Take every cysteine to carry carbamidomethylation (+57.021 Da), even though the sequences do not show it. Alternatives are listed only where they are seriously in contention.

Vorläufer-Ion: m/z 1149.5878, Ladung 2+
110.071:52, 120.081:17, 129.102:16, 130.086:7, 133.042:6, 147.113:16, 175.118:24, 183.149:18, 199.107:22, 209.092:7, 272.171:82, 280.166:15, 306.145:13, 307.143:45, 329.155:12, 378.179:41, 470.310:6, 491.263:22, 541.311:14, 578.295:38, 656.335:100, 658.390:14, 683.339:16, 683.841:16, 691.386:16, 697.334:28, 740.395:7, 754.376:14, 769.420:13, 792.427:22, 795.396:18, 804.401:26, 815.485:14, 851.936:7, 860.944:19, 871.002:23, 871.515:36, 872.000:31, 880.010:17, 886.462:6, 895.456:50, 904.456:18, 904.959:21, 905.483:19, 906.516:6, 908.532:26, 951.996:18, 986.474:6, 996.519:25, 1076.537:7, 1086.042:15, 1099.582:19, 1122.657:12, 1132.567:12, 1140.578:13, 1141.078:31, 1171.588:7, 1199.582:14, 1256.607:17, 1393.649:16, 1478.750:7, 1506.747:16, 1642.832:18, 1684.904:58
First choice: GRDVLDLGCNVGHLTLSIACK, near certain, 99%
PTMs: only the fixed ones | Calculated monoisotopic mass: 2297.1620 Da | Precursor mass error: -0.4 ppm | Bonds covered: 15 of 20 | Source protein: 7SK snRNA methylphosphate capping enzyme (MEPCE, Q7L2J0) | Residues: 444-464 | Observed mass: 2297.161 Da | Residues whose order the peaks leave open: G1-D3, V4-L5, G8-C9, N10-V11
Ion assignments: imm. H = 110.071 | y1-H2O = 129.102 | y1-NH3 = 130.086 | imm. C(cam) = 133.042 | y1 = 147.113 | y2 = 307.143 | b3 = 329.155 | y3 = 378.179 | y4 = 491.263 | b5 = 541.311 | y5 = 578.295 | b6 = 656.335 | y6 = 691.386 | b13^2+ = 697.334 | b7 = 769.420 | y7 = 792.427 | b15-H2O^2+ = 795.396 | b15^2+ = 804.401 | b16-H2O^2+ = 851.936 | b16^2+ = 860.944 | b17-H2O^2+ = 895.456 | b17^2+ = 904.456 | b17^2+ M+1 = 904.959 | b18-H2O^2+ = 951.996 | b9 = 986.474 | b19^2+ = 996.519 | b20^2+ = 1076.537 | y10 = 1099.582 | p-H2O^2+ = 1140.578 | p-NH3^2+ = 1141.078 | a11 = 1171.588 | b11 = 1199.582 | b12 = 1256.607 | b13 = 1393.649 | a14 = 1478.750 | b14 = 1506.747 | y15 = 1642.832

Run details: Taxonomy: Homo sapiens. The sample: run type: fraction series; strain: MHCC97H; material: cells; health: hepatocellular carcinoma; method: Q Exactive, data-dependent LC-MS/MS. The spectra were recorded with HCD fragmentation.